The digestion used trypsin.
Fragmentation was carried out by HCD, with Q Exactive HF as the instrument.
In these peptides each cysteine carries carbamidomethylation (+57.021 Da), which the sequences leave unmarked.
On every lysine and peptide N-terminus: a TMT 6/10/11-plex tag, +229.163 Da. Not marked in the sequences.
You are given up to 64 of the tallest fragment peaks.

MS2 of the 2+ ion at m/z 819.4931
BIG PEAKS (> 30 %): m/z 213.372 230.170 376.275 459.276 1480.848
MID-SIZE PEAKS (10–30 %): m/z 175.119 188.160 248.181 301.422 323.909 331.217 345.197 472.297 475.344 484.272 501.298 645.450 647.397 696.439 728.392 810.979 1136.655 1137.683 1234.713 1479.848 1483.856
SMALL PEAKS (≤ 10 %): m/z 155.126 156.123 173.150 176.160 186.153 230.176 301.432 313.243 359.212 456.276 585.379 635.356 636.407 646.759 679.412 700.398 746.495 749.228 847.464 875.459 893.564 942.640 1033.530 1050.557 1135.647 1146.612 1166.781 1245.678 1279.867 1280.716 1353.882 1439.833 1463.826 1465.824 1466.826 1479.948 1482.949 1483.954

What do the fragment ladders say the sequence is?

Since the precursor at m/z 819.4931 has charge 2+, its neutral mass is 1636.972 Da.

y ions in order from the C-terminus, measured from water plus a proton (19.018):
y1 376.275: +357.257 = K(+229.16)
y2 475.344: +99.069 = V
y4 645.450: +170.106 = a gap consistent with A + V, or G + L/I
y5 746.495: +101.045 = T
y6 893.564: +147.069 = F
y8 1137.683: +244.119 = a gap consistent with F + P, or L/I + M
From the last y ion to the intact peptide (MH+): 500.30 = a gap consistent with D + R, after taking off the terminal +229.16

b ladder from the N-terminus, baseline proton = 1.007:
b1 345.197: +344.190 = D with the terminal +229.16
b2 501.298: +156.101 = R
b(n) 1050.557: +549.259 = residues left unassigned
From the last b ion to the whole peptide (MH+, less water): 569.41 = residues left unassigned

The complement of y 645.450 lies 57.02 from b 1050.557: G
The complement of y 475.344 lies 113.09 from b 1050.557: L/I

Result: DR{244.119}FTGLVK, incomplete where a mass is shown. Mass does not tell L from I, so L stands for either.

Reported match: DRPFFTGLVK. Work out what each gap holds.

244.119 = PF (calculated 244.121)
Its calculated mass is 1636.971 Da, and the precursor gives 1636.972.

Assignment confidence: 99%
Fragment matches: 376.275 -> y1+, 475.344 -> y2+, 645.450 -> y4+, 746.495 -> y5+, 893.564 -> y6+, 1137.683 -> y8+, 647.397 -> y9++, 345.197 -> b1+, 501.298 -> b2+, 1050.557 -> b7+, 484.272 -> b2-NH3+, 728.392 -> b4-NH3+, 875.459 -> b5-NH3+, 1033.530 -> b7-NH3+, 1146.612 -> b8-NH3+, 1245.678 -> b9-NH3+, 810.979 -> parent-NH3++, 230.170 -> whole tag